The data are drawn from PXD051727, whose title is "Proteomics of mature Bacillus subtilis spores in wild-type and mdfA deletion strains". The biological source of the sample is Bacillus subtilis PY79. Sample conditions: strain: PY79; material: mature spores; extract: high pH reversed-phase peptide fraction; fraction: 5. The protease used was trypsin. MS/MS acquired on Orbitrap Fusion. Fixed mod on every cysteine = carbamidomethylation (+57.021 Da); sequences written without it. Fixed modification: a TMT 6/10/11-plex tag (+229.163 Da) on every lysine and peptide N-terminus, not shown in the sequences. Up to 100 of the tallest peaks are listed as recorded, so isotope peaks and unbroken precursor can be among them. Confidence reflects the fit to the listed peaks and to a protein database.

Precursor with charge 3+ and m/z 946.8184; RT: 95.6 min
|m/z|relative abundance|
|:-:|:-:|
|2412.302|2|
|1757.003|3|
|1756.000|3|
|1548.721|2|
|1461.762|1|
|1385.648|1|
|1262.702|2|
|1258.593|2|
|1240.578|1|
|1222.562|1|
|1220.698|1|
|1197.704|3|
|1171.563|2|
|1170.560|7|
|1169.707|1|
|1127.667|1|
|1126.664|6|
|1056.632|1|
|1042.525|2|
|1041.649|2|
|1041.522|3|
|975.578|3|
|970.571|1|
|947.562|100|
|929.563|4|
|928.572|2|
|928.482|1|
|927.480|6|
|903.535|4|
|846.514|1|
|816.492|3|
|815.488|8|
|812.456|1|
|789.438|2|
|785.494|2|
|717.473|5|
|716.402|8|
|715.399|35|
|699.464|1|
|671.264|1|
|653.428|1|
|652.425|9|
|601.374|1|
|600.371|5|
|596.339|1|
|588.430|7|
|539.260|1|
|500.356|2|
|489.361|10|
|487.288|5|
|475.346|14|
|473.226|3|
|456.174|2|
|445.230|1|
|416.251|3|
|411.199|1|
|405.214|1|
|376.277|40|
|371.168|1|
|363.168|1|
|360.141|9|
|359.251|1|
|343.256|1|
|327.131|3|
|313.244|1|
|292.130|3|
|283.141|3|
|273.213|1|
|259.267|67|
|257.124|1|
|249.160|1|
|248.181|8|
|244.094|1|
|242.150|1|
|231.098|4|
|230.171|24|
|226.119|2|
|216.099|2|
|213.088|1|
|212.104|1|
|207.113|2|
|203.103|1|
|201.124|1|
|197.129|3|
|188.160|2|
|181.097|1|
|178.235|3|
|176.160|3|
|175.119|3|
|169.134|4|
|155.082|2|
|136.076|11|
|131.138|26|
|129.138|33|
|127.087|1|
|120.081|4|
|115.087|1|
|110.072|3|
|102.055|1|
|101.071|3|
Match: WALDPN(+0.98)NESQYAYQLYYIK
P(correct): 0.95
Could also be: none found
Calculated monoisotopic mass: 2837.4318 Da
Precursor mass error: +0.6 ppm
Bonds covered: 16 of 18
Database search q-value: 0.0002
Protein: Oligopeptide-binding protein OppA (oppA, P24141)
Location: 127-145
Observed mass: 2837.433 Da
Stretches of unproven order: S9-Q10, A12-Y13
Annotation: 101.071 immonium Q, 102.055 immonium E, 129.138 reporter ion, 131.138 reporter ion, 136.076 immonium Y, 230.171 intact tag, 327.131 internal-PN(+0.98)N, 359.251 y1-NH3, 363.168 internal-QYA, 376.277 y1, 405.214 internal-YQL, 416.251 b1, 456.174 internal-PN(+0.98)NE, 487.288 b2, 489.361 y2, 600.371 b3, 601.374 b3 13C, 652.425 y3, 653.428 y3 13C, 671.264 internal-PN(+0.98)NESQ, 715.399 b4, 716.402 b4 13C, 812.456 b5, 815.488 y4, 816.492 y4 13C, 927.480 b6, 928.482 b6 13C, 928.572 y5, 1041.522 b7, 1042.525 b7 13C, 1056.632 y6, 1170.560 b8, 1171.563 b8 13C, 1240.578 b9-NH3, 1385.648 b10, 1548.721 b11